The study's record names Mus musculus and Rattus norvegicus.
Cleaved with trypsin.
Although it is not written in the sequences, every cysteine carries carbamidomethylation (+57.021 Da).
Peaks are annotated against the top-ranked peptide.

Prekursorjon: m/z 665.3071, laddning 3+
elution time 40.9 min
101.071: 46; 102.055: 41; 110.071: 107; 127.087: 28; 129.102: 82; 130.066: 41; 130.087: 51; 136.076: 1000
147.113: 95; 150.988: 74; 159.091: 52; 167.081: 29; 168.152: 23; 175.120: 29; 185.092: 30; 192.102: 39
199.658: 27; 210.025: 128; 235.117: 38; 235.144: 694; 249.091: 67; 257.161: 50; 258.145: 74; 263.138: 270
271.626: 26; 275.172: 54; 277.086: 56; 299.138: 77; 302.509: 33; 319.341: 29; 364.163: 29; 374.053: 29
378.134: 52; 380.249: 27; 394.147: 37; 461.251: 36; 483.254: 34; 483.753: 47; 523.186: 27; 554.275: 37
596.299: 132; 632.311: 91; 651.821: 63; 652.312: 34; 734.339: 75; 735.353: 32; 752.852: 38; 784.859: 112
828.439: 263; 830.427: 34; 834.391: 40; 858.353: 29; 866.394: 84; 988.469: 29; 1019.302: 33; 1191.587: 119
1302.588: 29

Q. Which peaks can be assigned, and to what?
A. 147.113 [y1 +K], 275.172 [y2 +Q], 461.251 [y3 +W], 632.311 [y5 +GN], 828.439 [y7 +PV], 483.254 [y8^2 +H], 1191.587 [y10 +PE], 596.299 [y10^2], 734.339 [y12^2 +M(ox)E], 784.859 [y13^2 +T], 866.394 [y14^2 +Y], 263.138 [b2 +VY], 129.102 [y1-H2O], 130.087 [y1-NH3], 257.161 [y2-H2O], 258.145 [y2-NH3], 651.821 [y11-H2O^2], 652.312 [y11-NH3^2], 834.391 [y14-CH4SO^2], 235.144 [a2], 235.117 [internal-HP], 249.091 [internal-TM(ox)], 277.086 [internal-M(ox)E], 364.163 [internal-PEH], 378.134 [internal-TM(ox)E], 554.275 [internal-PVGNW], 101.071 [immonium Q], 102.055 [immonium E], 110.071 [immonium H], 136.076 [immonium Y], 159.091 [immonium W]

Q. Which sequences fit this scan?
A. {"VYYTM(ox)EPEHPVGNWQK": 0.99}

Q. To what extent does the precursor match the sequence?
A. Against the calculated m/z of 665.3086, the error is -2.3 ppm.

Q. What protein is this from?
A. Receptor-type tyrosine-protein phosphatase S (Ptprs, B0V2N1, Mus musculus), residues 449 to 464; the same sequence is also encoded elsewhere (other genes: 4).

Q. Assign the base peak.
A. You are looking at immonium Y at m/z 136.076, which corresponds to the immonium ion of tyrosine.